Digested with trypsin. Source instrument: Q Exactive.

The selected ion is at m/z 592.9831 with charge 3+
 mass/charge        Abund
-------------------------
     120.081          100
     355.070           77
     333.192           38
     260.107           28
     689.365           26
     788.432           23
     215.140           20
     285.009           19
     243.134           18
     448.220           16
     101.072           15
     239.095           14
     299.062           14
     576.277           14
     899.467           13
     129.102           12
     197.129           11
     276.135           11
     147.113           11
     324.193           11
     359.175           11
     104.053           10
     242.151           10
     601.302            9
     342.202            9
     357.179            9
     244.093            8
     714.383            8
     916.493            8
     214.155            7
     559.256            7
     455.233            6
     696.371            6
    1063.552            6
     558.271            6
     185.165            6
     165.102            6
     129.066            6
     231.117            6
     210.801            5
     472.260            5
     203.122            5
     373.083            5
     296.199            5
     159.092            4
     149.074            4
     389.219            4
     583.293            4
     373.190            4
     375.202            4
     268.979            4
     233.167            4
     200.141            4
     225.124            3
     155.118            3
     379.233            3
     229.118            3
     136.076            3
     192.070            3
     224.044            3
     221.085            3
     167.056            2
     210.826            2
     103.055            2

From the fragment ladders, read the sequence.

Converting the precursor at m/z 592.9831 (3+) to neutral mass gives 1775.927 Da.

Beginning at water plus a proton (19.018), read the y ions from the C-terminus:
y1 147.113: +128.095 = K
y2 333.192: +186.079 = W
y3 448.220: +115.028 = D
y4 576.277: +128.057 = Q
y5 689.365: +113.088 = L/I
y6 788.432: +99.067 = V
y7 916.493: +128.061 = Q
y8 1063.552: +147.059 = F
Last y ion to MH+: 713.38 = a gap (residues unknown)

Reading the b ions from the N-terminus, with a proton (1.007) as the start:
b2 243.134: +242.127 = perhaps E + L/I, or K + N (order unknown)
b3 342.202: +99.068 = V
b5 601.302: +259.100 = perhaps C + R, or M + Q (order unknown)
b6 714.383: +113.081 = L/I

Putting the steps together: [242.127]V[259.100]LFQVLQDWK. This is not a full sequence. Each L may be isoleucine.

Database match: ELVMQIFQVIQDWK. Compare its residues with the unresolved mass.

242.127: EL, 242.127 by calculation
259.100: MQ, 259.099 by calculation
Total: 1775.928 Da calculated, 1775.927 Da from the precursor.

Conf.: confident
Matched peaks: 101.07 [imm. Q] | 104.05 [imm. M] | 120.08 [imm. F] | 129.10 [y1-H2O] | 147.11 [y1] | 159.09 [imm. W] | 203.12 [int. VM-CO] | 214.16 [int. QI-CO] | 215.14 [a2] | 225.12 [b2-H2O] | 231.12 [int. VM] | 242.15 [int. QI] | 243.13 [b2] | 244.09 [int. QD] | 260.11 [int. MQ] | 276.14 [int. FQ] | 324.19 [b3-H2O] | 333.19 [y2] | 342.20 [b3] | 357.18 [int. IQD] | 359.18 [int. VMQ] | 373.19 [int. MQI] | 375.20 [int. FQV] | 389.22 [int. QIF] | 448.22 [y3] | 455.23 [b4-H2O] | 472.26 [int. LVMQ] | 558.27 [y4-H2O] | 559.26 [y4-NH3] | 576.28 [y4] | 583.29 [b5-H2O] | 601.30 [b5] | 689.37 [y5] | 696.37 [b6-H2O] | 714.38 [b6] | 788.43 [y6] | 899.47 [y7-NH3] | 916.49 [y7] | 1063.55 [y8]